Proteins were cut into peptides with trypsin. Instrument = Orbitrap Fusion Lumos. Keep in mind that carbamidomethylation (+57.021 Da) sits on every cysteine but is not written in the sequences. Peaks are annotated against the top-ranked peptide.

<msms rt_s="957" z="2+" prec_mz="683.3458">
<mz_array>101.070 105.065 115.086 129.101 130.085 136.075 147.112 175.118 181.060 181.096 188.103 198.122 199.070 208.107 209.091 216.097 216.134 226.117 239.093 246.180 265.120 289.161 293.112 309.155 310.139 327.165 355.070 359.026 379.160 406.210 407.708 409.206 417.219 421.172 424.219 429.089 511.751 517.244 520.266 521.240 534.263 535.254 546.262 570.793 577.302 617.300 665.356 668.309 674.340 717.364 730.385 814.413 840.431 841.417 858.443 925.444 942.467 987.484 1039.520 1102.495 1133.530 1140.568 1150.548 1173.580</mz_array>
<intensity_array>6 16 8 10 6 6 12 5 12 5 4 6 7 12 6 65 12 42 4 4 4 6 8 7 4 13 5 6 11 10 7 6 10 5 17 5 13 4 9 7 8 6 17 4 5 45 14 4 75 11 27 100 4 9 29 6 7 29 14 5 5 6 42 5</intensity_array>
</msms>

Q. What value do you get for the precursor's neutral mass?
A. It comes to 1364.677 Da, via (m/z − 1.00728) × 2.

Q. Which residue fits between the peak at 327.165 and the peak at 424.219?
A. The spacing of 97.054 matches proline (P), whose residue mass is 97.053.

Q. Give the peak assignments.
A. 147.112 y1 +K; 246.180 y2 +V; 406.210 y3 +C; 521.240 y4 +D; 717.364 y6 +PV; 814.413 y7 +P; 407.708 y7^2+; 942.467 y8 +Q; 1039.520 y9 +P; 520.266 y9^2+; 1140.568 y10 +T; 570.793 y10^2+; 226.117 b2 +QP; 327.165 b3 +T; 424.219 b4 +P; 129.101 y1-H2O; 130.085 y1-NH3; 925.444 y8-NH3; 511.751 y9-NH3^2+; 208.107 b2-H2O; 209.091 b2-NH3; 309.155 b3-H2O; 310.139 b3-NH3; 534.263 b5-H2O; 535.254 b5-NH3; 1102.495 b10-H2O; 101.070 a1; 198.122 a2; 674.340 prec-H2O^2+; 409.206 PPVD internal; 668.309 PPVDCV internal

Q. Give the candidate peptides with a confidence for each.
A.
1. QPTPQPPVDCVK - firm, 99%

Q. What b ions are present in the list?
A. b2, b3 and b4.